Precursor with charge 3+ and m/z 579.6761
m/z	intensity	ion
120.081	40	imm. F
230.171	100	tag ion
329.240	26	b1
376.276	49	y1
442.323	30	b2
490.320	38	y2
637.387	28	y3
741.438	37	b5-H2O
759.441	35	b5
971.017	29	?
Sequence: [+229.1629]-VLESTVEIFNK[+229.1629]
Reliability: 99%
Modifications: a TMT 6/10/11-plex tag on the N-terminus and a TMT 6/10/11-plex tag on K11 | Intensity explained: 93% | Backbone bonds with an ion: 6 of 10 | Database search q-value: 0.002 | Measured neutral mass: 1736.006 Da | Order not fixed by the main ion series: E3-T5, V6-I8

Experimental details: Origin (species): Danio rerio. Experimental condition: material: testis; time: 21 days exposure. Digestion was done with trypsin. Instrument of acquisition: Q Exactive.